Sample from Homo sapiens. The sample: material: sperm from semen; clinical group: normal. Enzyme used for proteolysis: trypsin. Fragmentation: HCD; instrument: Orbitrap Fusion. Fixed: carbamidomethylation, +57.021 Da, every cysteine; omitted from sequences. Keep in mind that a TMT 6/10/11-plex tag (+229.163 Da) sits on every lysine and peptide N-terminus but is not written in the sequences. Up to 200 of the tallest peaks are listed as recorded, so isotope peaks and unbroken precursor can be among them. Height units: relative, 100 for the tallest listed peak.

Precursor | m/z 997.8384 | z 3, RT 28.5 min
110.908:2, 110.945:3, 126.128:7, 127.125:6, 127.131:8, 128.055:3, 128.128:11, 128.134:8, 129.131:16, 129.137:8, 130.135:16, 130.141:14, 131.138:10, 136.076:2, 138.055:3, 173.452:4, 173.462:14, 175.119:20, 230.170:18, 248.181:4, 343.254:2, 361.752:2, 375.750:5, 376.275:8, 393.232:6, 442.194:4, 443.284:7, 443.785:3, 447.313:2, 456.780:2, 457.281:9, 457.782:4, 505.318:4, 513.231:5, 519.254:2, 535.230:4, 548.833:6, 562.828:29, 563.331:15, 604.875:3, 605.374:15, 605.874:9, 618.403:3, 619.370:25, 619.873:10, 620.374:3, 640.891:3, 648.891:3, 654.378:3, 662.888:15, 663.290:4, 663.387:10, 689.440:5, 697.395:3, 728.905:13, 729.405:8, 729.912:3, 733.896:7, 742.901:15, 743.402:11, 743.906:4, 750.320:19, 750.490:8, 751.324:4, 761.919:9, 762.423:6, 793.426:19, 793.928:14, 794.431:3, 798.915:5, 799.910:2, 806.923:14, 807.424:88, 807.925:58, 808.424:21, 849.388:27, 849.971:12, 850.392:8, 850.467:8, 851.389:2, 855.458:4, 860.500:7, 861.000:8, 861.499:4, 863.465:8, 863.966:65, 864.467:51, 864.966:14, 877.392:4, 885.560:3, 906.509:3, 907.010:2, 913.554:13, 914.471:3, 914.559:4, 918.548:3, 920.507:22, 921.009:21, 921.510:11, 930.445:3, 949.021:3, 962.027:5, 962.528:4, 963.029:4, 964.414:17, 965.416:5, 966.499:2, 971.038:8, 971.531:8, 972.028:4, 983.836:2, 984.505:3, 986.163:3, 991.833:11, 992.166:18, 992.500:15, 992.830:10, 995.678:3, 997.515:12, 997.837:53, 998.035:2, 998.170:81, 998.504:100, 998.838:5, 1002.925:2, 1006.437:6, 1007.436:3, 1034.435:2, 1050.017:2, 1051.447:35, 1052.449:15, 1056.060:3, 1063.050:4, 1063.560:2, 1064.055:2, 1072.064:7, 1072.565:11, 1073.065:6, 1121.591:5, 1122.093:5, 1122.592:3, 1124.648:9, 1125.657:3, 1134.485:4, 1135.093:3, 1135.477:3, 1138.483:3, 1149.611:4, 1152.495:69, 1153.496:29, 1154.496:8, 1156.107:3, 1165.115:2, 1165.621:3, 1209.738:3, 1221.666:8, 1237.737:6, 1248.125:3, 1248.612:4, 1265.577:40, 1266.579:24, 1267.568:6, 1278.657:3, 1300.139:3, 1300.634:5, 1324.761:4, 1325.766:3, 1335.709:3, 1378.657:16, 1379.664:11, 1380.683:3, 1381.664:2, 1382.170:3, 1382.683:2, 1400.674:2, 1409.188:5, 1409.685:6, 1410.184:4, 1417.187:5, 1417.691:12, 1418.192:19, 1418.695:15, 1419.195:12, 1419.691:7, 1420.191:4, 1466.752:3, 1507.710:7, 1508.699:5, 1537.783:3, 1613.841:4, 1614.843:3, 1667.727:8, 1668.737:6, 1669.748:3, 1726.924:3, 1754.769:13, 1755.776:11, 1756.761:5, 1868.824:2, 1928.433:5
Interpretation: YKYPNISCELLTSDVSQMNDR (prob. 99%)
Modified residues: only the fixed ones; Calculated mass: 2990.4883 Da; Precursor error: +1.7 ppm; Intensity explained: 76%; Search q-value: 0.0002; Source protein: Serine/threonine-protein phosphatase 6 regulatory subunit 3 (PPP6R3, Q5H9R7); Position in protein: 75-95; Observed mass: 2990.493 Da; Order not fixed by the main ion series: P4-N5, M18-D20
Explained peaks:
- reporter, 126.128
- reporter, 127.125
- reporter, 127.131
- reporter, 128.128
- reporter, 128.134
- reporter, 129.131
- reporter, 129.137
- reporter, 130.135
- reporter, 130.141
- reporter, 131.138
- imm(Y), 136.076
- y1, 175.119
- whole tag, 230.170
- b2++, 375.750
- b1, 393.232
- b3++, 457.281
- b3++ isotope, 457.782
- y4, 535.230
- b5++, 562.828
- b5++ isotope, 563.331
- b6++, 619.370
- b6++ isotope, 619.873
- b6++ 2nd isotope, 620.374
- b7-NH3++, 654.378
- b7++, 662.888
- y5, 663.290
- b7++ isotope, 663.387
- b8-H2O++, 733.896
- b8++, 742.901
- b8++ isotope, 743.402
- b8++ 2nd isotope, 743.906
- y6, 750.320
- b2, 750.490
- y6 isotope, 751.324
- b9-NH3++, 798.915
- b9++, 807.424
- b9++ isotope, 807.925
- b9++ 2nd isotope, 808.424
- y7, 849.388
- y7 isotope, 850.392
- y7 2nd isotope, 851.389
- b10-NH3++, 855.458
- b10++, 863.966
- b10++ isotope, 864.467
- b10++ 2nd isotope, 864.966
- a3, 885.560
- b3, 913.554
- b3 isotope, 914.559
- b11++, 920.507
- b11++ isotope, 921.009
- b11++ 2nd isotope, 921.510
- b12-H2O++, 962.027
- b12-H2O++ isotope, 962.528
- b12-H2O++ 2nd isotope, 963.029
- y8, 964.414
- y8 isotope, 965.416
- b12++, 971.038
- p-H2O+++, 991.833
- p-H2O+++ isotope, 992.166
- p-H2O+++ 2nd isotope, 992.500
- p-H2O+++ 3rd isotope, 992.830
- p+++, 997.837
- p+++ isotope, 998.170
- p+++ 2nd isotope, 998.504
- p+++ 3rd isotope, 998.838
- y9, 1051.447
- y9 isotope, 1052.449
- b14-H2O++, 1063.050
- b14-H2O++ isotope, 1063.560
- b14-H2O++ 2nd isotope, 1064.055
- b14++, 1072.064
- b14++ isotope, 1072.565
- b14++ 2nd isotope, 1073.065
- b15++, 1121.591
- b15++ isotope, 1122.093
- b15++ 2nd isotope, 1122.592
- b5, 1124.648
- b5 isotope, 1125.657
- y10-H2O, 1134.485
- y10, 1152.495
- y10 isotope, 1153.496
- y10 2nd isotope, 1154.496
- b16-H2O++, 1156.107
- b16++, 1165.115
- b16++ isotope, 1165.621
- a6, 1209.738
- b6, 1237.737
- y11, 1265.577
- y11 isotope, 1266.579
- y20++, 1300.139
- y20++ isotope, 1300.634
- b7, 1324.761
- b7 isotope, 1325.766
- y12, 1378.657
- y12 isotope, 1379.664
- b20-NH3++, 1400.674
- b20++, 1409.188
- b20++ isotope, 1409.685
- b20++ 2nd isotope, 1410.184
- y13, 1507.710
- b9, 1613.841
- b9 isotope, 1614.843
- y14, 1667.727
- y14 isotope, 1668.737
- y14 2nd isotope, 1669.748
- b10, 1726.924
- y15, 1754.769
- y15 isotope, 1755.776